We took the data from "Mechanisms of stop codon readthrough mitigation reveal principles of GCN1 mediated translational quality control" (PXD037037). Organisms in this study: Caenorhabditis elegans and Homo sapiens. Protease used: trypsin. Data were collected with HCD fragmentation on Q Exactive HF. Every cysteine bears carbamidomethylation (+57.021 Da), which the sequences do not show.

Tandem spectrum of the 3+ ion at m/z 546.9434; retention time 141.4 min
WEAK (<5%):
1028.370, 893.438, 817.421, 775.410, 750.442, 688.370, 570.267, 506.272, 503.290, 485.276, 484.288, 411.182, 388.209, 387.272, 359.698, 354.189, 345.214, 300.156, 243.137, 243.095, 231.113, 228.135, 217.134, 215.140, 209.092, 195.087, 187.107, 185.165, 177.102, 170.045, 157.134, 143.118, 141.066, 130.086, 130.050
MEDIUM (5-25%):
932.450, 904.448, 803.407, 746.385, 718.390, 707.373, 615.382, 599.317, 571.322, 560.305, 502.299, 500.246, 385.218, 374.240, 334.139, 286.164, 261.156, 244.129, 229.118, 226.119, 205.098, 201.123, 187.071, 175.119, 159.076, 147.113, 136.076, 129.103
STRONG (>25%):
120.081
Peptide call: DLRDVFGEFGEINK, firm
Mods: none | Elemental formula: C73H111N19O24 | Theoretical neutral mass: 1637.8049 Da | Mass error: +2.1 ppm | Share of listed intensity explained: 76% | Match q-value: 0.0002 | Protein: RRM domain-containing protein (rsp-8, Q9XTZ2) | Residues: 91-104 | Taxon: Caenorhabditis elegans | Precursor neutral mass: 1637.808 Da | Order taken from the database: D1-L2, G10-E11
Fragment assignments: 120.081 (Imm-F); 560.305 (y5); 261.156 (y2); 599.317 (b5); 500.246 (b4); 932.450 (b8); 187.071 (GE internal); 129.103 (y1-H2O); 707.373 (y6); 803.407 (b7); 334.139 (FGE internal); 201.123 (a2); 147.113 (y1); 374.240 (y3); 571.322 (a5); 205.098 (FG internal); 904.448 (a8); 746.385 (b6); 244.129 (y2-NH3); 385.218 (b3); 229.118 (b2); 718.390 (a6); 159.076 (GE-CO internal); 893.438 (y8); 130.086 (y1-NH3); 300.156 (GEI internal); 484.288 (LRDV internal); 177.102 (FG-CO internal); 243.137 (y4-H2O++); 354.189 (y6++); 228.135 (IN internal); 485.276 (y4-H2O); 775.410 (a7)